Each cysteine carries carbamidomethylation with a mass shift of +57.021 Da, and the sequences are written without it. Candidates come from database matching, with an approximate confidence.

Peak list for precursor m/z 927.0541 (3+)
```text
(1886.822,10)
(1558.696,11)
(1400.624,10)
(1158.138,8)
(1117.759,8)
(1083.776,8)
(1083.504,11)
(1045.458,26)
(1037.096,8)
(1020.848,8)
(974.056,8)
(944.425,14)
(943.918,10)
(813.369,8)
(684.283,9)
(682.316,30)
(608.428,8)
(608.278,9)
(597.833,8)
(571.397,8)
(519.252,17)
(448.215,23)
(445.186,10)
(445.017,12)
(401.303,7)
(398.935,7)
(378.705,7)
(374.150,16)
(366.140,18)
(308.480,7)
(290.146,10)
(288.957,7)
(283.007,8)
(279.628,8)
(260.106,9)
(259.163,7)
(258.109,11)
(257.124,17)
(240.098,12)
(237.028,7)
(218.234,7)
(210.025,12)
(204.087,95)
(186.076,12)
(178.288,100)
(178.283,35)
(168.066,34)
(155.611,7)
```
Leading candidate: VCNASGTNSSNIYASADR and an N-glycan of composition HexNAc2Hex3 (+892.317 Da), position not fixed by the fragments
Estimated probability: 90%
Peak annotations: [(168.066, "HexNAc-2H2O oxonium"), (186.076, "HexNAc-H2O oxonium"), (204.087, "HexNAc oxonium"), (260.106, "b2"), (290.146, "y2"), (366.140, "HexHexNAc oxonium"), (374.150, "b3"), (445.186, "b4"), (448.215, "y4"), (519.252, "y5"), (682.316, "y6"), (943.918, "Y0(2+)"), (944.425, "Y0(2+) iso1"), (1045.458, "Y1(2+)"), (1083.504, "y10"), (1886.822, "Y0")]

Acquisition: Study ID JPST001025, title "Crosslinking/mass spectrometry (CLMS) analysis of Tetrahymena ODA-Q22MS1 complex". Crosslinking/mass spectrometry was used to map the interaction between the ciliary outer dynein arm complex and its binding factor Q22MS1 from Tetrahymena. The crosslinked complex was digested and peptides were fractionated by size exclusion chromatography, with each fraction analysed separately. Recorded for this sample: run type: fraction series; organism: Tetrahymena; material: purified outer dynein arm-Q22MS1 complex; treatment: crosslinked with BS3; fraction: SEC fraction 10. Digested with trypsin. Instrument of acquisition: Orbitrap Fusion Lumos.